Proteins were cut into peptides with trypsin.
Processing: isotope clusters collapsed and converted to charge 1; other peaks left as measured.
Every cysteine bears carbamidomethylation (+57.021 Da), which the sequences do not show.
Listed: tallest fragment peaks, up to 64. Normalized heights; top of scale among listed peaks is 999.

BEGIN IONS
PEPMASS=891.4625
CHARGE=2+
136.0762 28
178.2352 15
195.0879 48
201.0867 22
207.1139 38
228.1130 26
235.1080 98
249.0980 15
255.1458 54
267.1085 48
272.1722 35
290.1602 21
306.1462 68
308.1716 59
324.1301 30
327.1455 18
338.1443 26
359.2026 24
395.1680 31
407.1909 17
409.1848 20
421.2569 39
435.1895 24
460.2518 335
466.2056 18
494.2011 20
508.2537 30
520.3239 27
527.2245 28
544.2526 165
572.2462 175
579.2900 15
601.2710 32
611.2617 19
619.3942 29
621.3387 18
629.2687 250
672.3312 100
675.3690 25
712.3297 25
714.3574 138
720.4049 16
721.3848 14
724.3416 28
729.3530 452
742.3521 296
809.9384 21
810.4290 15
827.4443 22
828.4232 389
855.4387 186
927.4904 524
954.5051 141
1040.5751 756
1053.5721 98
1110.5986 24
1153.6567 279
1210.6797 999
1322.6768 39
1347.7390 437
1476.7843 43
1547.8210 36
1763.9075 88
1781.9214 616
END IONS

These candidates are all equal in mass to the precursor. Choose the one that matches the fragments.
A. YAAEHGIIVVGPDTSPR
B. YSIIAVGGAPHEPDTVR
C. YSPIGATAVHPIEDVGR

Candidate A.

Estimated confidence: secure
Annotation: 272.1722 is y2, 359.2026 is y3, 460.2518 is y4, 672.3312 is y6, 729.3530 is y7, 828.4232 is y8, 927.4904 is y9, 1040.5751 is y10, 1153.6567 is y11, 1210.6797 is y12, 1347.7390 is y13, 1476.7843 is y14, 1547.8210 is y15, 809.9384 is y16^2, 235.1080 is b2, 306.1462 is b3, 435.1895 is b4, 572.2462 is b5, 629.2687 is b6, 742.3521 is b7, 855.4387 is b8, 954.5051 is b9, 1053.5721 is b10, 1110.5986 is b11, 1322.6768 is b13, 255.1458 is y2-17, 712.3297 is y7-17, 611.2617 is b6-18, 724.3416 is b7-18, 207.1139 is a2, 407.1909 is a4, 544.2526 is a5, 601.2710 is a6, 714.3574 is a7, 827.4443 is a8, 1781.9214 is parent, 195.0879 is internal HG, 201.0867 is internal AE, 249.0980 is internal EH-18, 267.1085 is internal EH, 308.1716 is internal HGI, 324.1301 is internal EHG, 338.1443 is internal AEH, 395.1680 is internal AEHG, 409.1848 is internal AAEH, 421.2569 is internal HGII, 136.0762 is Imm-Y